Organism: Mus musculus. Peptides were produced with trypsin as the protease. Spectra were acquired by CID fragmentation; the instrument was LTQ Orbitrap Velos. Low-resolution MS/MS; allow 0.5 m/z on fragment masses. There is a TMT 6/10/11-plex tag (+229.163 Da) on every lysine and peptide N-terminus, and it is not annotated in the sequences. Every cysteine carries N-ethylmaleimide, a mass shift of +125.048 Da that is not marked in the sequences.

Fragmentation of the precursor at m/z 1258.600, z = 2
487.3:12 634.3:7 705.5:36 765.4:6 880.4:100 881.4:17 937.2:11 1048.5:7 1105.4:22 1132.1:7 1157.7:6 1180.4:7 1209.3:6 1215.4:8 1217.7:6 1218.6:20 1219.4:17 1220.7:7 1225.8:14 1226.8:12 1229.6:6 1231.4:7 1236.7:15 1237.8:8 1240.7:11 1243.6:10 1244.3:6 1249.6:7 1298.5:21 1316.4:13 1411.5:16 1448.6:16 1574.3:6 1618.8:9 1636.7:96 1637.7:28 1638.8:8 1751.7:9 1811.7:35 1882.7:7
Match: QEFMDGMTELGCDSIEK
Confidence: 99%
Modified residues: only the fixed ones
Monoisotopic mass: 2515.1686 Da
Intensity explained: 75%
Observed mass: 2515.185 Da
Order not shown by the fragments: Q1-F3, T8-E9, C12-D13, S14-K17
Peak assignments: 487.3 b2 or y2-H2O; 634.3 b3; 705.5 y4; 765.4 b4; 880.4 b5; 881.4 b5+i; 937.2 b6; 1048.5 y6; 1105.4 y7; 1218.6 y8; 1219.4 y8+i; 1249.6 p-H2O²⁺; 1298.5 b9; 1411.5 b10; 1448.6 y10; 1618.8 y12-H2O; 1636.7 y12; 1637.7 y12+i; 1751.7 y13; 1811.7 b13; 1882.7 y14